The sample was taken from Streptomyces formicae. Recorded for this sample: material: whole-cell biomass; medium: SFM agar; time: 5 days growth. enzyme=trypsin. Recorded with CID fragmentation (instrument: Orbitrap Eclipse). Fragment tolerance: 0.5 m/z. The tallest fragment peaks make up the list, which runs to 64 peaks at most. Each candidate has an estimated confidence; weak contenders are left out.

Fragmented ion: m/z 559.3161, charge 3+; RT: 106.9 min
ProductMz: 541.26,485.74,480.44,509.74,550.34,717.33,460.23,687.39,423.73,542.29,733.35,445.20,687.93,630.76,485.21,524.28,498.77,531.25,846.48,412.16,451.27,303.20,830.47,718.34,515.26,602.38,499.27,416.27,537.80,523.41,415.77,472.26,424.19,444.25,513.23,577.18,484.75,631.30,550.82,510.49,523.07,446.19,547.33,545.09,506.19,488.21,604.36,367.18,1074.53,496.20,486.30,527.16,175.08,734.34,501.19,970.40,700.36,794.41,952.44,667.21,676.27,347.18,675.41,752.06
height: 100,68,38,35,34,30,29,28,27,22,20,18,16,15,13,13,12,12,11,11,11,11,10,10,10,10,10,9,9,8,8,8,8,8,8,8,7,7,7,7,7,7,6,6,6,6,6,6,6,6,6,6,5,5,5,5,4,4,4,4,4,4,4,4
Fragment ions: 175.08 y1 +R; 303.20 y2 +Q; 416.27 y3 +L; 602.38 y4 +W; 717.33 y5 +D; 830.47 y6 +L; 415.77 y6++; 472.26 y7++ +I; 604.36 b3 +(tmtpro)-DAL; 733.35 b4 +E; 846.48 b5 +I; 423.73 b5++; 480.44 b6++ +L; 1074.53 b7 +D; 537.80 b7++; 630.76 b8++ +W; 687.39 b9++ +L; 700.36 y5-NH3; 718.34 y5 13C; 734.34 b4 13C
Peptide call: (tmtpro)-DALEILDWLQR - good
Elemental formula: C70[13C]7H123N17[15N]2O22 | Error: -0.1 ppm | Intensity explained: 32% | Bond coverage: 8 of 10 | Observed mass: 1674.926 Da